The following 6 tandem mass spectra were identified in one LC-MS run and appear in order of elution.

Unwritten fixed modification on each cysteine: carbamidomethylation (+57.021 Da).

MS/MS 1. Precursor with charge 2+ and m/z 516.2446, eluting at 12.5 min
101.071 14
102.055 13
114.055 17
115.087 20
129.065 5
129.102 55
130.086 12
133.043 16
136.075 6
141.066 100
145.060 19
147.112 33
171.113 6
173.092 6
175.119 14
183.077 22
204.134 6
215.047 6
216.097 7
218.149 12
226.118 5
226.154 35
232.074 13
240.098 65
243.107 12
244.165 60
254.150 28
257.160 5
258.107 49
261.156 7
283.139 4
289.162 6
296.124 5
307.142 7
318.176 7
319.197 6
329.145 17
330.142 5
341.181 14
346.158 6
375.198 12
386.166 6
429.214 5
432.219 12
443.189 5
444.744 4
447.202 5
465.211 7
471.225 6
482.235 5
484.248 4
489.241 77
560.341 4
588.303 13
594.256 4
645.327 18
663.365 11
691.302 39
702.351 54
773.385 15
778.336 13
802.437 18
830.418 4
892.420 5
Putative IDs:
- [Carbamyl]-ASGAGGVGGGGGGK (99%)
Source protein: Nuclear pore complex protein Nup153 (NUP153, P49790)
Peak labels: 129.102 -> y1-H2O+; 130.086 -> y1-NH3+; 147.112 -> y1+; 204.134 -> y2+; 216.097 -> int SGA; 243.107 -> int GAGG; 261.156 -> y3+; 318.176 -> y4+; 330.142 -> b4+; 375.198 -> y5+; 432.219 -> y6+; 489.241 -> y7+; 588.303 -> y8+; 645.327 -> y9+; 702.351 -> y10+; 773.385 -> y11+

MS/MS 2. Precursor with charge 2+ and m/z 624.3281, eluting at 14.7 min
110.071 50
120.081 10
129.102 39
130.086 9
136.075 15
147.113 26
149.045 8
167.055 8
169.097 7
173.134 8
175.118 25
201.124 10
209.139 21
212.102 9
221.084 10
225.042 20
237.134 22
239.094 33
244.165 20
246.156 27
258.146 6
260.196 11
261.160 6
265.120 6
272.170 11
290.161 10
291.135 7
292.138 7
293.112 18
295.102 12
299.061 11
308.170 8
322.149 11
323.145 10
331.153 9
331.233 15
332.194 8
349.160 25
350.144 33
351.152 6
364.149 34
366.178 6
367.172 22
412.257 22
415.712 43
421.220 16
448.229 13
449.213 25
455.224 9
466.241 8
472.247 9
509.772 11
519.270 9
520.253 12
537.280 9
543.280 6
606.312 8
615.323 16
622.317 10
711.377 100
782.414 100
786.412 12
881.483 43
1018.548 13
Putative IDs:
- QTHVAPAAPEAR (99%)
Source protein: Nuclear receptor subfamily 0 group B member 1 (NR0B1, P51843)
Peak labels: 110.071 -> imm. H; 169.097 -> int AP; 175.118 -> y1+; 209.139 -> int HV-CO; 212.102 -> b2-H2O+; 237.134 -> int HV; 246.156 -> y2+; 308.170 -> int HVA; 349.160 -> b3-H2O+; 350.144 -> b3-NH3+; 367.172 -> b3+; 448.229 -> b4-H2O+; 449.213 -> b4-NH3+; 455.224 -> y4-NH3+; 466.241 -> b4+; 472.247 -> y4+; 509.772 -> y10++; 519.270 -> b5-H2O+; 520.253 -> b5-NH3+; 537.280 -> b5+; 615.323 -> precursor-H2O++; 711.377 -> y7+; 782.414 -> y8+; 881.483 -> y9+; 1018.548 -> y10+

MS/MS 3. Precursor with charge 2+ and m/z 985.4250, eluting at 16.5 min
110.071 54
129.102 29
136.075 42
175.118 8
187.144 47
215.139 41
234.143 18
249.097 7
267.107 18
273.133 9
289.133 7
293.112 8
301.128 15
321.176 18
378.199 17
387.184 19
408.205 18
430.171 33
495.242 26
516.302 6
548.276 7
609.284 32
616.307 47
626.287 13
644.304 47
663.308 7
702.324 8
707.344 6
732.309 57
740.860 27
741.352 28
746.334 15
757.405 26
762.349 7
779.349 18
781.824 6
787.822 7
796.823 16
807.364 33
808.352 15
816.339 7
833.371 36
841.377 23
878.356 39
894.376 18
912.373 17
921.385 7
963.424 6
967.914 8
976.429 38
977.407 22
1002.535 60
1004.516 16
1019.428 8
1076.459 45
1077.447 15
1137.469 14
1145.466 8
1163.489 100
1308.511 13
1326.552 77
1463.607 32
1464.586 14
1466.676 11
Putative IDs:
- TLYEHYSGGESHNSSSSK (99%)
Source protein: Dual specificity protein kinase TTK (TTK, P33981)
Peak labels: 110.071 -> imm. H; 129.102 -> y1-H2O+; 136.075 -> imm. Y; 187.144 -> a2+; 215.139 -> b2+; 234.143 -> y2+; 249.097 -> int EH-H2O; 267.107 -> int EH; 273.133 -> int HY-CO; 293.112 -> int YE; 301.128 -> int HY; 321.176 -> y3+; 378.199 -> b3+; 408.205 -> y4+; 430.171 -> int YEH; 495.242 -> y5+; 609.284 -> y6+; 616.307 -> a5+; 626.287 -> b5-H2O+; 644.304 -> b5+; 732.309 -> y14++; 746.334 -> y7+; 781.824 -> b14++; 787.822 -> y15-H2O++; 796.823 -> y15++; 807.364 -> b6+; 816.339 -> y8-NH3+; 833.371 -> y8+; 878.356 -> y16++; 912.373 -> b17++; 976.429 -> precursor-H2O++; 1019.428 -> y10+; 1076.459 -> y11+; 1137.469 -> b10+; 1145.466 -> y12-H2O+; 1163.489 -> y12+; 1326.552 -> y13+; 1463.607 -> y14+

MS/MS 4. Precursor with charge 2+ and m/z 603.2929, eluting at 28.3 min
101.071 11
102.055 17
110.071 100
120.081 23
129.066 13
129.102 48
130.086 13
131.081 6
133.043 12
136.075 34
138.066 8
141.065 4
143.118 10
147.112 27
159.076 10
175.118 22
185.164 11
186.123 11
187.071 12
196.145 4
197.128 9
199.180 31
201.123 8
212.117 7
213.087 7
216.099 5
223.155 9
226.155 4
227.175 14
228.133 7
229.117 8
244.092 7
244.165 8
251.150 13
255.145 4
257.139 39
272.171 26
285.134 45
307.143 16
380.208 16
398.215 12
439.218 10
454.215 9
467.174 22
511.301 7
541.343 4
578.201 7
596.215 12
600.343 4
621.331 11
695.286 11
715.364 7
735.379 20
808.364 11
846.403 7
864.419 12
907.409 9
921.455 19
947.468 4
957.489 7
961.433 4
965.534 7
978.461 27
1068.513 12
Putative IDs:
- HFILVECCK (99%)
Source protein: Phosphatidylinositol 4,5-bisphosphate 3-kinase catalytic subunit beta isoform (PIK3CB, P42338)
Peak labels: 102.055 -> imm. E; 110.071 -> imm. H; 120.081 -> imm. F; 129.102 -> y1-H2O+; 130.086 -> y1-NH3+; 133.043 -> imm. C(cam); 147.112 -> y1+; 199.180 -> int IL-CO; 201.123 -> int VE-CO; 227.175 -> int IL; 229.117 -> int VE; 257.139 -> a2+; 285.134 -> b2+; 307.143 -> y2+; 380.208 -> b3-H2O+; 398.215 -> b3+; 467.174 -> y3+; 511.301 -> b4+; 578.201 -> y4-H2O+; 596.215 -> y4+; 695.286 -> y5+; 808.364 -> y6+; 921.455 -> y7+; 1068.513 -> y8+

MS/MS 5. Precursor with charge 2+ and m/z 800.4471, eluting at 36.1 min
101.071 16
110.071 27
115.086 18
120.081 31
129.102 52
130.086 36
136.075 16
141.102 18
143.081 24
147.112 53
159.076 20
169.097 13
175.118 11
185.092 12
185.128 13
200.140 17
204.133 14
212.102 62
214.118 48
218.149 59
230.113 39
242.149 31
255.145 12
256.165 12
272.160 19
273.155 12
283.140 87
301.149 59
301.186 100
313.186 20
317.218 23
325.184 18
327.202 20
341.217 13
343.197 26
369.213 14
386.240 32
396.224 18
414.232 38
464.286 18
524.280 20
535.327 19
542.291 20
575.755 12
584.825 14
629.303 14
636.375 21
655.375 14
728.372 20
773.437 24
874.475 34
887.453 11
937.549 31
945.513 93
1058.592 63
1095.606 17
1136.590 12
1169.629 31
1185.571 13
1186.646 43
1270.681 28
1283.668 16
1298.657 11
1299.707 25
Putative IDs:
- AASALQIATHTAFVAK (99%)
Source protein: Lamina-associated polypeptide 2, isoform alpha (TMPO, P42166)
Peak labels: 101.071 -> imm. Q; 110.071 -> imm. H; 115.086 -> a2+; 120.081 -> imm. F; 129.102 -> y1-H2O+; 130.086 -> y1-NH3+; 143.081 -> b2+; 147.112 -> y1+; 159.076 -> int AS; 185.128 -> int AL; 200.140 -> y2-H2O+; 212.102 -> b3-H2O+; 218.149 -> y2+; 230.113 -> b3+; 242.149 -> int LQ; 272.160 -> int SAL; 273.155 -> a4+; 283.140 -> b4-H2O+; 301.149 -> b4+; 313.186 -> int ALQ; 317.218 -> y3+; 343.197 -> int ASAL; 386.240 -> a5+; 396.224 -> b5-H2O+; 414.232 -> b5+; 464.286 -> y4+; 524.280 -> b6-H2O+; 535.327 -> y5+; 542.291 -> b6+; 584.825 -> y11-H2O++; 636.375 -> y6+; 655.375 -> b7+; 773.437 -> y7+; 874.475 -> y8+; 945.513 -> y9+; 1058.592 -> y10+; 1169.629 -> y11-NH3+; 1186.646 -> y11+; 1283.668 -> b13+

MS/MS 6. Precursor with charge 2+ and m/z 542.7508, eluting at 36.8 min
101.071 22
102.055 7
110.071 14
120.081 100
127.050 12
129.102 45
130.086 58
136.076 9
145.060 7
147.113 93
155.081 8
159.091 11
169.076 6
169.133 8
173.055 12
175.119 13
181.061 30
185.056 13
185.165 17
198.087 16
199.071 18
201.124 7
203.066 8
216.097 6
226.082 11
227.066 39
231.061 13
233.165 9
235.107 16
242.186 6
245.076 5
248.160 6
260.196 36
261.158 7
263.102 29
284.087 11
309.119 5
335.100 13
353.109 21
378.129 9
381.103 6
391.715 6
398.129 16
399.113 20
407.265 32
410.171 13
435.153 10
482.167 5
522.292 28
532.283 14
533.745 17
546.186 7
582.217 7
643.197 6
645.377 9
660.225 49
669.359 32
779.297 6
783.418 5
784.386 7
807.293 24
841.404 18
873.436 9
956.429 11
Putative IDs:
- QDGDFDFLK (99%)
Source protein: Serine/threonine-protein kinase 3 (STK3, Q13188)
Peak labels: 101.071 -> a1+; 120.081 -> imm. F; 129.102 -> y1-H2O+; 130.086 -> y1-NH3+; 145.060 -> int DG-CO; 147.113 -> y1+; 173.055 -> int DG; 216.097 -> a2+; 226.082 -> b2-H2O+; 227.066 -> b2-NH3+; 233.165 -> int FL-CO; 235.107 -> int DF-CO; 242.186 -> y2-H2O+; 260.196 -> y2+; 261.158 -> int FL; 263.102 -> int DF; 284.087 -> b3-NH3+; 378.129 -> int DFD; 398.129 -> b4-H2O+; 399.113 -> b4-NH3+; 407.265 -> y3+; 410.171 -> int FDF; 435.153 -> int DGDF; 522.292 -> y4+; 533.745 -> precursor-H2O++; 546.186 -> b5-NH3+; 660.225 -> b6-H2O+; 669.359 -> y5+; 784.386 -> y6+; 807.293 -> b7-H2O+; 841.404 -> y7+; 956.429 -> y8+

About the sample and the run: The sample was sourced from Homo sapiens. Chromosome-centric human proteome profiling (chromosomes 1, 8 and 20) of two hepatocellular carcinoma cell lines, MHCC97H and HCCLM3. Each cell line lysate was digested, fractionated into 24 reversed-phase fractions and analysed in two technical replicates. The sample: run type: fraction series; strain: MHCC97H; material: cells; health: hepatocellular carcinoma; method: Q Exactive, data-dependent LC-MS/MS. Fragmentation used: HCD.